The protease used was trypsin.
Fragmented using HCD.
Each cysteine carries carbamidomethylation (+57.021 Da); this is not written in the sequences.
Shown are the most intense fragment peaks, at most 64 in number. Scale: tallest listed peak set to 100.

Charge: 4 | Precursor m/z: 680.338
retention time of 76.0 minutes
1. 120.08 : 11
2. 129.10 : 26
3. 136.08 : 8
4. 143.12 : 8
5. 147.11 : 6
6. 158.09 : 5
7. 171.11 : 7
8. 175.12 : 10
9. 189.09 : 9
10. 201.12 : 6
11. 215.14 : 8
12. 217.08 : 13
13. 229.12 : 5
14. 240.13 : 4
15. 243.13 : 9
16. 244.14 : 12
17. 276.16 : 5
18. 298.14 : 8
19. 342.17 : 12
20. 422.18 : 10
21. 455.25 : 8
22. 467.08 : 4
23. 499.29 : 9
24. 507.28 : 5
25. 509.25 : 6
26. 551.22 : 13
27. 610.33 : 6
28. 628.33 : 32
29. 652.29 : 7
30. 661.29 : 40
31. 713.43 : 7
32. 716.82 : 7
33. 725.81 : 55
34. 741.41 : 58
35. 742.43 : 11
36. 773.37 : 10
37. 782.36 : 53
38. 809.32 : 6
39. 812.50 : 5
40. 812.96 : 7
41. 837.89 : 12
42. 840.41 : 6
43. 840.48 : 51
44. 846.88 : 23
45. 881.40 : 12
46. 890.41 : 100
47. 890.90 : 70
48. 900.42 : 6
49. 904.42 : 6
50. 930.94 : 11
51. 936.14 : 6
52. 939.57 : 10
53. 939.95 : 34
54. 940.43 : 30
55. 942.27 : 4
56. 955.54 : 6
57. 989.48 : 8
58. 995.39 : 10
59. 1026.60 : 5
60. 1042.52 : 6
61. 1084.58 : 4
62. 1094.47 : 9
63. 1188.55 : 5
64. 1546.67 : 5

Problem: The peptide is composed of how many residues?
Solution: It has 23 residues.

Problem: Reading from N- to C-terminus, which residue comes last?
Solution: Arginine, symbol R.

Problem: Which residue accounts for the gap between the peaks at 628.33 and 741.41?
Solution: The distance between the peaks is 113.08, which fits the residue mass of leucine or isoleucine (L/I), 113.08.

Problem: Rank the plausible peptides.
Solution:
- KQELELVVSELEARVGEEEECSR: 0.99

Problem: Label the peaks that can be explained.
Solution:
741.41,b_6
725.81,y_12^2
782.36,y_13^2
840.48,b_7
661.29,y_11^2
628.33,b_5
846.88,y_14^2
217.08,int. SE
551.22,y_4
244.14,y_2-H2O
837.89,y_14-H2O^2
881.40,y_15-H2O^2
120.08,b_2-H2O^2
422.18,y_3
175.12,y_1
243.13,int. EL
189.09,int. SE-CO
499.29,b_4
215.14,int. EL-CO
989.48,y_17^2
716.82,y_12-H2O^2
713.43,a_6
652.29,y_11-H2O^2
812.96,b_14^2
610.33,b_5-H2O
809.32,y_6
1546.67,y_13-NH3
158.09,y_1-NH3
240.13,b_2-NH3

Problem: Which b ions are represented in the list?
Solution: b4, b5, b6, b7 and b14.

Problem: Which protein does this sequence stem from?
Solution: Myosin-14 (MYH14, Q7Z406), residues 934 to 956.

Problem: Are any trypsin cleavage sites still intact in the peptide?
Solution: Missed after K1 and R14; count 2.

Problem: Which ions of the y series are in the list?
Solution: y1, y3, y4, y6, y11, y12, y13, y14 and y17.